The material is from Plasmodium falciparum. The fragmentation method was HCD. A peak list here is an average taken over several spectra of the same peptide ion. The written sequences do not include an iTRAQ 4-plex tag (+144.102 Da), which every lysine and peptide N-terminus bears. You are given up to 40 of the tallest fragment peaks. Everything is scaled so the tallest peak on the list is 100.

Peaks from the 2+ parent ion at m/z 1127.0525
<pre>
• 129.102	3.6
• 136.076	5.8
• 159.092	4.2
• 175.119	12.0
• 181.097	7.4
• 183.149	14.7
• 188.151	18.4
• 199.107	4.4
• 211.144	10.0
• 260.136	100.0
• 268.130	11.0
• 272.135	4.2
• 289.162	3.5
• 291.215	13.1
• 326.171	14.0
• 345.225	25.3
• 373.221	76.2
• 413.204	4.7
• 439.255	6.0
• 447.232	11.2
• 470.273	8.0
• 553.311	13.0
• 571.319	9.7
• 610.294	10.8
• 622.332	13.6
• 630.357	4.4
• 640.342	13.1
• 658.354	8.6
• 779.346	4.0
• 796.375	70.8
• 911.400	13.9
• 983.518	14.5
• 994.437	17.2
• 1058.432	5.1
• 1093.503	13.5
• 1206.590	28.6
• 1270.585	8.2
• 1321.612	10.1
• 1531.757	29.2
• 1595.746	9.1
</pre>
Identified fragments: 175.119 = y1; 289.162 = y2; 447.232 = y4; 610.294 = y5; 796.375 = y6; 911.400 = y7; 1058.432 = y8; 1270.585 = y10; 1595.746 = y13; 260.136 = b1; 373.221 = b2; 470.273 = b3; 571.319 = b4; 658.354 = b5; 983.518 = b8; 272.135 = y2-NH3; 779.346 = y6-NH3; 994.437 = y8-CH4SO; 1093.503 = y9-CH4SO; 1206.590 = y10-CH4SO; 1321.612 = y11-CH4SO; 1531.757 = y13-CH4SO; 553.311 = b4-H2O; 640.342 = b5-H2O; 345.225 = a2; 630.357 = a5; 181.097 = internal PT-H2O; 183.149 = internal LP-CO; 199.107 = internal PT; 211.144 = internal LP; 326.171 = internal PID; 413.204 = internal SPID; 439.255 = internal PIDL; 136.076 = imm. Y; 159.092 = imm. W
Best hit: DLPTSPIDLVM(ox)DWYSANR
Est. probability: 0.99
Mods: oxidation on M11